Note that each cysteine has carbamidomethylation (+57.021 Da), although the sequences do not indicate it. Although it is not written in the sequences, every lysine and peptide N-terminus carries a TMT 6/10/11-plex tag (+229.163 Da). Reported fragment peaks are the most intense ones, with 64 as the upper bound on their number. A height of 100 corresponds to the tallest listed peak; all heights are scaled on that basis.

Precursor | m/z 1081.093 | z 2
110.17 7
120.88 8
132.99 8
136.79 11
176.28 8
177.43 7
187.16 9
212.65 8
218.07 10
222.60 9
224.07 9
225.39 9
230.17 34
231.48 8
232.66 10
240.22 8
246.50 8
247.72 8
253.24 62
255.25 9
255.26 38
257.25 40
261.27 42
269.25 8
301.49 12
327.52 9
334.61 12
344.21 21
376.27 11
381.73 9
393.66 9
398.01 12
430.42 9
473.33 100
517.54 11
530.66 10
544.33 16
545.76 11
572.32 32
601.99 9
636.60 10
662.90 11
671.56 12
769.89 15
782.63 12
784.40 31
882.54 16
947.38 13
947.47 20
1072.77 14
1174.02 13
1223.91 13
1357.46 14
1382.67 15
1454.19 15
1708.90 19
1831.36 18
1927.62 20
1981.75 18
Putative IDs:
#1 NVEPDYLVTVDVDPK - 0.90
Mods: only the fixed ones
Theoretical neutral mass: 2160.1720 Da
Intensity explained: 27%
Bond coverage: 6 of 14
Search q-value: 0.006
Stretches of unproven order: V2-E3, P4-D5, L7-D13
Assigned peaks: y2 473.33 | cleaved tag 230.17 | b3 572.32 | b5 784.40 | b1 344.21 | b6 947.47 | a3 544.33 | y1 376.27

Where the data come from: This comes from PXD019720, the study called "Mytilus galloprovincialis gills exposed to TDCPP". The biological material was derived from Mytilus galloprovincialis. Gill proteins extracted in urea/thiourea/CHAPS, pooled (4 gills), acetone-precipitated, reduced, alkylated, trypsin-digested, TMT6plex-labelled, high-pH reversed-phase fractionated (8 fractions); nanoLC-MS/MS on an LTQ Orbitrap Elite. The sample: run type: fraction series; material: gills; mixed conditions: control, solvent control (acetone) and TDCPP 10 µg/L at 7 and 28 days; extract: high pH reversed-phase peptide fraction; fraction: fraction 3. Proteins were proteolysed with trypsin. MS used: LTQ Orbitrap Elite.